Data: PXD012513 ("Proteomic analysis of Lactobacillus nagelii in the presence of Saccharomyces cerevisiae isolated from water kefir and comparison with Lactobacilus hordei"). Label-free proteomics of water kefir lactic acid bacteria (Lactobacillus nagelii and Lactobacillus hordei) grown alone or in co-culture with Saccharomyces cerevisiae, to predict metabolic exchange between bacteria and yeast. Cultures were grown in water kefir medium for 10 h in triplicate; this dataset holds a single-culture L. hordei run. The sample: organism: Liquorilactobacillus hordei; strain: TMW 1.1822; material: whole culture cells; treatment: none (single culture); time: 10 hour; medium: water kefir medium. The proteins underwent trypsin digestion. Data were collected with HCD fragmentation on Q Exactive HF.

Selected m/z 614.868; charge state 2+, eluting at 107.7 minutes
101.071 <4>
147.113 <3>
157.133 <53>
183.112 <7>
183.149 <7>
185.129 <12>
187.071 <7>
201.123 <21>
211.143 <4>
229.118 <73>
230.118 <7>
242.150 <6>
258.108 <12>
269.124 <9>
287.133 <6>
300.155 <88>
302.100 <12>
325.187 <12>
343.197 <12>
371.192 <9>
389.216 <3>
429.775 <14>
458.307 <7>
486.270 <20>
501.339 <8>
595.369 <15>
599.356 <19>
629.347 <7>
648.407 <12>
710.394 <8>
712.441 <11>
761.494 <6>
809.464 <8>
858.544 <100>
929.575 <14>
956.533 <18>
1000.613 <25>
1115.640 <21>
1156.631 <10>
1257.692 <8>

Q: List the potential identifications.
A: IDAAPLFQIIK 99%

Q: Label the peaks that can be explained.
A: 858.544 = y7, 300.155 = b3, 229.118 = b2, 1000.613 = y9, 201.123 = a2, 1115.640 = y10, 486.270 = int(PLFQ), 599.356 = int(PLFQI), 429.775 = y7^2, 929.575 = y8, 258.108 = int(DAA), 648.407 = y5, 343.197 = a4, 712.441 = int(PLFQII), 371.192 = b4, 501.339 = y4, 187.071 = int(DA), 183.149 = int(PL-CO), 761.494 = y6, 242.150 = int(QI), 211.143 = int(PL), 101.071 = Q immonium, 389.216 = int(LFQ), 147.113 = y1

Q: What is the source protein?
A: GNAT family N-acetyltransferase (BSQ49_10030, A0A3S6QWC9, Liquorilactobacillus hordei), residues 19 to 29.

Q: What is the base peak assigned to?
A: m/z 858.544: y7, the last 7 residues (PLFQIIK), charge 1+.

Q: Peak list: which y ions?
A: y1, y4, y5, y6, y7, y8, y9 and y10.

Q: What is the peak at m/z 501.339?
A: Assignment for m/z 501.339: y4, i.e. the last 4 residues (QIIK), charge 1+.